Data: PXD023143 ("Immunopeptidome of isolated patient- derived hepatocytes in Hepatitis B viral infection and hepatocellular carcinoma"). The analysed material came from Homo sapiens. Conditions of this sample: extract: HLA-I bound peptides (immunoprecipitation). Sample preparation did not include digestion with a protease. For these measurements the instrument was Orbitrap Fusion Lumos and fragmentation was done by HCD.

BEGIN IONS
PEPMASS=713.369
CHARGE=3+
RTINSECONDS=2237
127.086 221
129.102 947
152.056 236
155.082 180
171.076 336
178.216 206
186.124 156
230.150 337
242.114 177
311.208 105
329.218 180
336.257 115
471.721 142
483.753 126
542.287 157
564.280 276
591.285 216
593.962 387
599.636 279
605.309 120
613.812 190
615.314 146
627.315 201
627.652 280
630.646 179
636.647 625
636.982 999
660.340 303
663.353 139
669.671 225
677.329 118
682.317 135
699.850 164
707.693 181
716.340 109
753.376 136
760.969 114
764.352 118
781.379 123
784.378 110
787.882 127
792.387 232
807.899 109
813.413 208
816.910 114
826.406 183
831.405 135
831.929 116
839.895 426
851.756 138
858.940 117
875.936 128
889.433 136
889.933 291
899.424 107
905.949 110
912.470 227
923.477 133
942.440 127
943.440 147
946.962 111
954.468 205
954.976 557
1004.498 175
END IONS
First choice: TKVM[Oxidation]DVHDGKVVSTHEQVL
Posterior probability: 99%
Lower-ranked matches: none
PTMs: oxidation on M4
Molecular formula: C91H152N26O31S
Explained intensity: 26%
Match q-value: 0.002
Protein: Keratin, type I cytoskeletal 14 (KRT14, P02533)
Protein positions: 450-468
Precursor neutral mass: 2137.085 Da
Residues the ladder does not order: T1-K2, V6-D8, G9-K10, S13-Q17, V18-L19
Ions assigned:
m/z 813.413: y7
m/z 912.470: y8
m/z 831.929: y15^2+
m/z 954.976: y17^2+
m/z 230.150: b2
m/z 329.218: b3
m/z 591.285: b5
m/z 942.440: b8
m/z 471.721: b8^2+
m/z 564.280: b10^2+
m/z 613.812: b11^2+
m/z 663.353: b12^2+
m/z 954.468: b17^2+
m/z 311.208: b3-18
m/z 605.309: b11-17^2+
m/z 816.910: b15-18^2+
m/z 707.693: precursor-17^3+
m/z 943.440: b8 isotope